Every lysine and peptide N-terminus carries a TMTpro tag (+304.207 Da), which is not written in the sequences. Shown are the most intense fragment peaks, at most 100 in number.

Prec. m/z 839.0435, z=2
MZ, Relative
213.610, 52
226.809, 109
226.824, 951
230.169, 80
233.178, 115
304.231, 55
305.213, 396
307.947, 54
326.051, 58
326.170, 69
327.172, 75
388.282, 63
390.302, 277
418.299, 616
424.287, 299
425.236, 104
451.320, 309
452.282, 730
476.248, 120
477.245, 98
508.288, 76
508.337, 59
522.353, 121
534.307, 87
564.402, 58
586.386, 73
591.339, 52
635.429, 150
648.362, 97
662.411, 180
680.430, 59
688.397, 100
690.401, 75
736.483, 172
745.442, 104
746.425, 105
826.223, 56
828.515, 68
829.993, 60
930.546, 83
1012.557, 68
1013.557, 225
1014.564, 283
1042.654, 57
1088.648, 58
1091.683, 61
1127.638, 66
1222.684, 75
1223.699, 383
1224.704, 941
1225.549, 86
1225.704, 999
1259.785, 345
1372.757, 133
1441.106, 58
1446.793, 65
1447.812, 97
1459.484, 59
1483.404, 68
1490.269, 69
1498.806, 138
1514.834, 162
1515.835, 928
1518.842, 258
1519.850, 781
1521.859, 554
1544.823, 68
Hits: {"IPAELLTALK": 0.99}
Theoretical neutral mass: 1676.0733 Da; Intensity explained: 19%; Cleavages seen: 7 of 9; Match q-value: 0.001; Observed mass: 1676.072 Da
Labelled peaks:
m/z 305.213: intact tag
m/z 390.302: a1
m/z 418.299: b1
m/z 451.320: y1
m/z 564.402: y2
m/z 586.386: b3
m/z 635.429: y3
m/z 736.483: y4
m/z 828.515: b5
m/z 1042.654: b7
m/z 1091.683: y7
m/z 1259.785: y9

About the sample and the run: Enzymatic digestion was performed using trypsin. Spectra from Orbitrap Fusion Lumos.